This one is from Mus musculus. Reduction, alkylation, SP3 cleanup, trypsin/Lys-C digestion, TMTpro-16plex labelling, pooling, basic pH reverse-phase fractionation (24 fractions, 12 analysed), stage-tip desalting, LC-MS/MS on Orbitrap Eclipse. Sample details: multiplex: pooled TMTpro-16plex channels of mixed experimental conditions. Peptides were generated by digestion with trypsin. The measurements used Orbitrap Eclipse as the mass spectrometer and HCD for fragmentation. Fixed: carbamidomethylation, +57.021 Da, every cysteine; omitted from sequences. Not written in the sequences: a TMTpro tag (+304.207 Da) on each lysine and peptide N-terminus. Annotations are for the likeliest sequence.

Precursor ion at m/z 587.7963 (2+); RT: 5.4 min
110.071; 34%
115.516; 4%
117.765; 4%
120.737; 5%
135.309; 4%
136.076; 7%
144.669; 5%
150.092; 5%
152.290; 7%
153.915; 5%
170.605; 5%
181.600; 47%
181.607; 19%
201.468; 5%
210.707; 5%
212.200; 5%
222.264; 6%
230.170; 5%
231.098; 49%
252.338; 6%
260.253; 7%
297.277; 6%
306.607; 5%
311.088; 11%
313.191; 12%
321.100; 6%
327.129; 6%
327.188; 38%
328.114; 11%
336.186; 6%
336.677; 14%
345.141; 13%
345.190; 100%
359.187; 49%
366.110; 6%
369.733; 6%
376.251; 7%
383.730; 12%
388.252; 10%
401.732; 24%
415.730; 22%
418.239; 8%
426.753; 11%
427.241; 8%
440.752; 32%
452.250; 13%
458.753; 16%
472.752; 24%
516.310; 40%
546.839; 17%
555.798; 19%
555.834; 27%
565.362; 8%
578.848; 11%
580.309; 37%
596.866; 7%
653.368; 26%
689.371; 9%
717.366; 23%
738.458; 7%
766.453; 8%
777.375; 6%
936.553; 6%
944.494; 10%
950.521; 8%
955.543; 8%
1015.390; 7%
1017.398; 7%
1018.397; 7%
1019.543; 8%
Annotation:
231.098	y2
345.141	y3
452.250	b1
580.309	b2
717.366	b3
415.730	b4++
944.494	b5
472.752	b5++
327.129	y3-H2O
328.114	y3-NH3
516.310	b2-CH4SO
653.368	b3-CH4SO
766.453	b4-CH4SO
689.371	a3
555.798	parent-CH4SO++
110.071	imm H
Rank 1: M[Oxidation]QHLNPD
Confidence in the match: confident, 98%
PTMs: oxidation on M1 | Chemical formula: C43[13C]7H80N12[15N]2O16S | Mass error: +0.6 ppm | Explained intensity: 34% | Bonds covered: 5 of 6 | Protein match: Fermitin family homolog 2 (Fermt2, Q8CIB5) | Taxon: Mus musculus | Specificity: one end was not made by the enzyme | Order not fixed by the main ion series: P6-D7